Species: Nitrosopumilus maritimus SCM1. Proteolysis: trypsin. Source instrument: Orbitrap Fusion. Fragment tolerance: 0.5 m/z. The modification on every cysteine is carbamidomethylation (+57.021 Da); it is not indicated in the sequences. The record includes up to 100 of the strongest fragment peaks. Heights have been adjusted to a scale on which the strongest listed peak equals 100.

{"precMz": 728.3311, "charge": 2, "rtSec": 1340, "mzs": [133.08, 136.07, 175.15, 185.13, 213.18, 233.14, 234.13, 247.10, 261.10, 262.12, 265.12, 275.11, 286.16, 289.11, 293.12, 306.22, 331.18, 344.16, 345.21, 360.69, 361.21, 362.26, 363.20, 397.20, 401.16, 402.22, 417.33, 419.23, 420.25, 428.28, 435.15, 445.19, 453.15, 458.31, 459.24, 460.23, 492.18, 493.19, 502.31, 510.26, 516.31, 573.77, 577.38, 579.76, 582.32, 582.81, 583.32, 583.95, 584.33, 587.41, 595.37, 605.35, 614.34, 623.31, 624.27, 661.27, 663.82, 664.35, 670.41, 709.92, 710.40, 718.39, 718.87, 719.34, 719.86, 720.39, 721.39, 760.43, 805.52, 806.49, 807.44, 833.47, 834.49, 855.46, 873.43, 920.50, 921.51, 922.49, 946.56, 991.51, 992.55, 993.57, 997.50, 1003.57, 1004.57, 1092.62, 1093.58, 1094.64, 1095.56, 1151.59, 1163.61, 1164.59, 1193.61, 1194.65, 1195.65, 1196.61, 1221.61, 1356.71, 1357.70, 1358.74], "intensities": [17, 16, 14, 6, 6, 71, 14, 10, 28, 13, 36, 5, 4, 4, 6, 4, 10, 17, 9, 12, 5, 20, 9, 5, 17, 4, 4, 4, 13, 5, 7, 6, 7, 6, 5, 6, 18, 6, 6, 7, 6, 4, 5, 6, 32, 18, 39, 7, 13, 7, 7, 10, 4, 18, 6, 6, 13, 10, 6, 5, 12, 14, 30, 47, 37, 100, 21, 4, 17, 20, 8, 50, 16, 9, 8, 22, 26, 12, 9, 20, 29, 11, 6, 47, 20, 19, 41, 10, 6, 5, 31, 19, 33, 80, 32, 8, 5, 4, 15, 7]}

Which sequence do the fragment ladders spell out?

With a charge of 2+, the precursor at m/z 728.3311 amounts to 1454.648 Da as a neutral molecule.

y ions in order from the C-terminus, measured from water plus a proton (19.018):
y1 175.15: +156.13 = R
y2 306.22: +131.07 = M
y3 420.25: +114.03 = N
y4 583.32: +163.07 = Y
y5 720.39: +137.07 = H
y6 833.47: +113.08 = L/I
y7 946.56: +113.09 = L/I
y8 1003.57: +57.01 = G
y9 1163.61: +160.04 = C(+57.02)
From the final y ion to the full peptide (MH+): 292.04 = maybe E + Y; order not shown

We read the b series from the N-terminus, starting from a proton (1.007):
b2 293.12: +292.11 = maybe E + Y; order not shown
b3 453.15: +160.03 = C(+57.02)
b4 510.26: +57.11 = G
b5 623.31: +113.05 = L/I
b7 873.43: +250.12 = maybe H + L/I, or S + Y; order not shown

Together the steps give (292.11 Da)CGLLHYNMR, with each open stretch written as its mass. I and L are not distinguished.

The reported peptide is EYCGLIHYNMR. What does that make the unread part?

Gap 292.11 -> EY (292.106)
Calculated mass 1454.643 Da; observed 1454.648 Da.

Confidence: 99%
Fragment annotation:
720.39	y5
833.47	y6
1003.57	y8
719.34	precursor-H2O^2+
583.32	y4
265.12	a2
582.32	y9^2+
1163.61	y9
721.39	y5 isotope
1004.57	y8 isotope
1164.59	y9 isotope
623.31	b5
492.18	b4-H2O
136.07	immonium Y
834.49	y6 isotope
175.15	y1
718.39	b6-H2O
663.82	y10^2+
420.25	y3
360.69	y5^2+
605.35	b5-H2O
946.56	y7
855.46	b7-H2O
873.43	b7
595.37	a5
435.15	b3-H2O
510.26	b4
453.15	b3
293.12	b2
502.31	y8^2+
624.27	b5 isotope
275.11	b2-H2O
417.33	y6^2+
289.11	y2-NH3
306.22	y2